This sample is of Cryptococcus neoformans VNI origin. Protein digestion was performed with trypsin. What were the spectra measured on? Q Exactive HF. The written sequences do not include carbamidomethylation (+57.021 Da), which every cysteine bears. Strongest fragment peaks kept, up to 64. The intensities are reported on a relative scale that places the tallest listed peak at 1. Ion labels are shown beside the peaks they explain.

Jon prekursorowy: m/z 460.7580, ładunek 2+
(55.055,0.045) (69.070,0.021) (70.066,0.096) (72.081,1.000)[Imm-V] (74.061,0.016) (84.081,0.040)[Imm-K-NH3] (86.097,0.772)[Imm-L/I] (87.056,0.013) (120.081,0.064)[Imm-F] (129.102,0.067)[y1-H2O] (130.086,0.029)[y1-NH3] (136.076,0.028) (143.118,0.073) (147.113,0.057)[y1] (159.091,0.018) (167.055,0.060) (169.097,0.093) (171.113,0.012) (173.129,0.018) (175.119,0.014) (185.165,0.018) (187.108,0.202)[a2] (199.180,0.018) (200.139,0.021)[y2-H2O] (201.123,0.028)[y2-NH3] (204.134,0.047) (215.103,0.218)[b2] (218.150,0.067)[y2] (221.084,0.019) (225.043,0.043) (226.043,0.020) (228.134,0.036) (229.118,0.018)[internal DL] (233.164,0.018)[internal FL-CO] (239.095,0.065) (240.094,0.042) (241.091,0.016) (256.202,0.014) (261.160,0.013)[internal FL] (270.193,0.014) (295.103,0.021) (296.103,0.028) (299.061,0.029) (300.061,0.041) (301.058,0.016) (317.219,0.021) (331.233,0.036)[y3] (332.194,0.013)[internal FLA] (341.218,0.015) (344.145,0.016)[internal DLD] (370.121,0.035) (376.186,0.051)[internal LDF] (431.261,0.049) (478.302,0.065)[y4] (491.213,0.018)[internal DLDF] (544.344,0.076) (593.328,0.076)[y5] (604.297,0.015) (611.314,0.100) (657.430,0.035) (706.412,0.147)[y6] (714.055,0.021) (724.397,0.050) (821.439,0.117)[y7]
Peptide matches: {"VDLDFLAK": "99%"}
Monoisotopic mass: 919.5015 Da
Precursor mass error: -0.0 ppm
Share of listed intensity explained: 69%
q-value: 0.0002
Neutral mass: 919.501 Da
Residues whose order the peaks leave open: none